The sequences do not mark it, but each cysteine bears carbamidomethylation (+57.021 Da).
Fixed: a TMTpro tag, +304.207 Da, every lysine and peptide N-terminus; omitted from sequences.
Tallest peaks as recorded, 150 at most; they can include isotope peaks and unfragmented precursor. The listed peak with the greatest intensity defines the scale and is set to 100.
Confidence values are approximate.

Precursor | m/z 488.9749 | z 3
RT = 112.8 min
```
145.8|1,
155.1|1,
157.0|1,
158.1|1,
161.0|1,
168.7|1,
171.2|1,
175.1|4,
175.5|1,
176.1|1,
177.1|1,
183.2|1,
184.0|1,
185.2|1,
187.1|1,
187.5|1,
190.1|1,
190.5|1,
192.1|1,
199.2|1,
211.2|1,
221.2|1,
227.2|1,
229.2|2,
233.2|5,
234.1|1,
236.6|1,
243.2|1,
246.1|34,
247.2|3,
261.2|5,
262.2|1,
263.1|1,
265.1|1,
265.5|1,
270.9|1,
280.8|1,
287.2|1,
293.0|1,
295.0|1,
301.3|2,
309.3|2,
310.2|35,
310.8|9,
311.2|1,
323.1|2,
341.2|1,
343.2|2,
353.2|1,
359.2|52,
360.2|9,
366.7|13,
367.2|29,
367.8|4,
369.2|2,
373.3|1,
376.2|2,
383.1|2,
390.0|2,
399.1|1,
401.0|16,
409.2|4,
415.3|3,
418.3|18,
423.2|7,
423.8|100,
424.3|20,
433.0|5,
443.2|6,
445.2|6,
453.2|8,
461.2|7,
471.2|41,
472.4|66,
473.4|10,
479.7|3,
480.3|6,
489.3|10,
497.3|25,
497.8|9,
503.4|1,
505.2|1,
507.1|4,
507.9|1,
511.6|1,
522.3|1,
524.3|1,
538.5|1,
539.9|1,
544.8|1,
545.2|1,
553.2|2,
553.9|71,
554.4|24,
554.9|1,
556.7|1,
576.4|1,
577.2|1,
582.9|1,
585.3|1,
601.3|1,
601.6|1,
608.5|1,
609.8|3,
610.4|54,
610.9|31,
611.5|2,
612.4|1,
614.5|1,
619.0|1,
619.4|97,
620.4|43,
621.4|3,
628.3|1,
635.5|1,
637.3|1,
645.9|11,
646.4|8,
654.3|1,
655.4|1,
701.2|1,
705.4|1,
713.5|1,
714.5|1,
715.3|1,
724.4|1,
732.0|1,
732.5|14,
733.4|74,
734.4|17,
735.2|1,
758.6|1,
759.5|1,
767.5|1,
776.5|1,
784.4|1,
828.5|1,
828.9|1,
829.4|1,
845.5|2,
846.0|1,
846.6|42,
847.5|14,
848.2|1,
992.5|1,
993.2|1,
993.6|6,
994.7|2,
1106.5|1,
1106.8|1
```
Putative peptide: LSDLLFILAR
ID confidence: very strong, 99%
Modified residues: only the fixed ones; Molecular formula: C63[13C]7H118N14[15N]2O17; Monoisotopic mass: 1463.9036 Da; Error: -0.5 ppm; Share of listed intensity explained: 58%; Bond coverage: 8 of 9; Source protein: Corrinoid adenosyltransferase (KY5_5498c, A0A291QG72); Location: 164-173; Protein's organism: Streptomyces formicae; Neutral mass: 1463.903 Da; Residues the ladder does not order: S2-D3
Fragment annotation: 175.1: y(1) | 246.1: y(2) | 310.2: y(5)^2 | 359.2: y(3) | 360.2: y(3) 13C | 366.7: y(6)^2 | 418.3: b(1) | 423.2: y(7)^2 | 472.4: y(4) | 473.4: y(4) 13C | 497.3: b(6)^2 | 553.9: b(7)^2 | 610.4: b(8)^2 | 619.4: y(5) | 645.9: b(9)^2 | 732.5: y(6) | 733.4: b(4) | 734.4: b(4) 13C | 846.6: b(5) | 847.5: b(5) 13C | 993.6: b(6) | 994.7: b(6) 13C

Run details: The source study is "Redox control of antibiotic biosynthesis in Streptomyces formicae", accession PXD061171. This sample is of Streptomyces formicae origin. The sample: material: whole-cell biomass; medium: SFM agar; time: 5 days growth. The protein sample was treated with trypsin for digestion. Fragmentation by CID; spectra measured on Orbitrap Eclipse. MS2 resolution: low (0.5 m/z tolerance).